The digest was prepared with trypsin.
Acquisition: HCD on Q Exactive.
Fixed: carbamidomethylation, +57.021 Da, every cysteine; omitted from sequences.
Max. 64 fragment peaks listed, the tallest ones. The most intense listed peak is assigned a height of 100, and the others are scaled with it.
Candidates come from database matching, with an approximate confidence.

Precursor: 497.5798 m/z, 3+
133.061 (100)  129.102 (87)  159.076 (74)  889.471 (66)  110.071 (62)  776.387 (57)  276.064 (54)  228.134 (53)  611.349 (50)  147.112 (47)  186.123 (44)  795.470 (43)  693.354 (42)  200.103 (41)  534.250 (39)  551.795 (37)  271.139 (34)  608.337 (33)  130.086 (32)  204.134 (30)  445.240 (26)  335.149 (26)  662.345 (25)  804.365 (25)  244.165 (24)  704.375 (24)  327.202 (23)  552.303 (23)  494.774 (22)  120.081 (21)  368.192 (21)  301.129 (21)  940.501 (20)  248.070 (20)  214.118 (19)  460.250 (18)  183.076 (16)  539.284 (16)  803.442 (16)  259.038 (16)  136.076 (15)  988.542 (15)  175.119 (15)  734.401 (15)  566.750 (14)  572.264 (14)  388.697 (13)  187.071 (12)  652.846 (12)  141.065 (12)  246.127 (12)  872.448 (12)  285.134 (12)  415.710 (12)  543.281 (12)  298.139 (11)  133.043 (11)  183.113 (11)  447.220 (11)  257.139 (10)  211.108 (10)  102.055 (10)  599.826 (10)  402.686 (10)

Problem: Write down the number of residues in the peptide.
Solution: Peptide length = 13 residues.

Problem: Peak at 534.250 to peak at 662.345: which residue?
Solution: Observed difference: 128.095. Matching residue: lysine (K). Residue mass: 128.095.

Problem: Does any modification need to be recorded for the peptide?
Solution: The answer is no.

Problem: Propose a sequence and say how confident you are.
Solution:
  DCLNVLNKSNEGK, secure, 99%

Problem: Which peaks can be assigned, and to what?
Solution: 102.06 imm(E) | 129.10 y1-H2O | 130.09 y1-NH3 | 133.04 imm(C(cam)) | 147.11 y1 | 186.12 y2-H2O | 204.13 y2 | 248.07 a2 | 276.06 b2 | 327.20 int LNV | 388.70 y7++ | 445.24 y8++ | 447.22 y4 | 494.77 y9++ | 534.25 y5 | 543.28 y10-NH3++ | 551.80 y10++ | 599.83 y11-NH3++ | 608.34 y11++ | 662.35 y6 | 776.39 y7 | 872.45 y8-NH3 | 889.47 y8 | 988.54 y9

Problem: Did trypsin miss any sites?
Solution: The number of missed sites is 1: after K8.